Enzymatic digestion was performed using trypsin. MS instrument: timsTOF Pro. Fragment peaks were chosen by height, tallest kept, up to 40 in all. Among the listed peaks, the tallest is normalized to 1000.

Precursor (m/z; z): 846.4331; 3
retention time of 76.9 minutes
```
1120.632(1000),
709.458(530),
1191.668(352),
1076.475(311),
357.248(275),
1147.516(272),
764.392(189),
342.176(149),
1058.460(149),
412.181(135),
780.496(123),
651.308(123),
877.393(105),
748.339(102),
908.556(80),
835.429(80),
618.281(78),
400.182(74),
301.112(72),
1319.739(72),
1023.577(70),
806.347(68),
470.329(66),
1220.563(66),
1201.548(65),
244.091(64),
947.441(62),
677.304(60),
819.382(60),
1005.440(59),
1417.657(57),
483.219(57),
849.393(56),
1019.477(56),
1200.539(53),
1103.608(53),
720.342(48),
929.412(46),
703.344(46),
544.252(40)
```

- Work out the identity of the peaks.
  357.25 y3, 470.33 y4, 709.46 y7, 780.50 y8, 908.56 y9, 1023.58 y10, 1120.63 y11, 1191.67 y12, 1319.74 y13, 244.09 b2, 301.11 b3, 400.18 b4, 618.28 b6, 806.35 b8, 877.39 b9, 1005.44 b10, 1076.48 b11, 1147.52 b12, 1417.66 b15, 1103.61 y11-NH3, 1058.46 b11-H2O, 1200.54 b13-H2O, 849.39 a9, 342.18 internal AQAA, 412.18 internal QAPD, 1201.55 b13-H2O isotope

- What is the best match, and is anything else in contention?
  NEGVAFGMAQAAAQAPDQAPAAIPLK - 0.99

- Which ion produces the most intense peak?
  The peak at m/z 1120.632 is y11: the last 11 residues (PDQAPAAIPLK), charge 1+.